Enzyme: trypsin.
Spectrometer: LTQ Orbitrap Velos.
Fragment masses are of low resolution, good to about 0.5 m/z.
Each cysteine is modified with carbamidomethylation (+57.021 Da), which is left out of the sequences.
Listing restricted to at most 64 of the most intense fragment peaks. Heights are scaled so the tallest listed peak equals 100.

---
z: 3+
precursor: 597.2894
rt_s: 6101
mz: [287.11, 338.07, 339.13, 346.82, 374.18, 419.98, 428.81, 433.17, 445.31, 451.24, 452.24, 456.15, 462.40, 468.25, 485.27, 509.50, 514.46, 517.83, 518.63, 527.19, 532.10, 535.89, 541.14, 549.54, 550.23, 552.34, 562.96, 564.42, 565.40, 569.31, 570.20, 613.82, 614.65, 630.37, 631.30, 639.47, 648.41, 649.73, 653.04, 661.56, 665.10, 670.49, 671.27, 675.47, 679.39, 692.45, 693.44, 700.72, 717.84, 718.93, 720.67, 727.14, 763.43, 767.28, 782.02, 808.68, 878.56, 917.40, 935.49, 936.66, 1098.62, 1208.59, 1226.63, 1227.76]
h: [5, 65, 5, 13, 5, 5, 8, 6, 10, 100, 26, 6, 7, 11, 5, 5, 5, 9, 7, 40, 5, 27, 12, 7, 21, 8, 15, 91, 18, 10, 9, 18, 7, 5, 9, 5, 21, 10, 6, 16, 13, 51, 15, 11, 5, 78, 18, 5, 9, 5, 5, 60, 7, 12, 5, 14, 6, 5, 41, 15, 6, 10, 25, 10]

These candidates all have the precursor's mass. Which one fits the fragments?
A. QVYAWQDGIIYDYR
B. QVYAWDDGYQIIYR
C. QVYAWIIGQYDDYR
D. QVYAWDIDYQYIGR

Option B: QVYAWDDGYQIIYR.

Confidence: 99%
Identified fragments:
338.07  y2
346.82  y5²⁺
374.18  b3-NH3
445.31  b4-NH3
451.24  y3
452.24  y3 M+1
462.40  b4
468.25  b8²⁺
514.46  y8²⁺
550.23  b9²⁺
562.96  y9-H2O²⁺
564.42  y4
565.40  y4 M+1
613.82  b10²⁺
630.37  b5-H2O
631.30  b5-NH3
648.41  b5
661.56  b11-H2O²⁺
665.10  y10²⁺
670.49  b11²⁺
675.47  y5-NH3
692.45  y5
693.44  y5 M+1
717.84  b12-H2O²⁺
727.14  b12²⁺
763.43  b6
782.02  y12²⁺
808.68  b13²⁺
878.56  b7
917.40  b8-H2O
935.49  b8
936.66  b8 M+1
1098.62  b9
1208.59  b10-H2O
1226.63  b10
1227.76  b10 M+1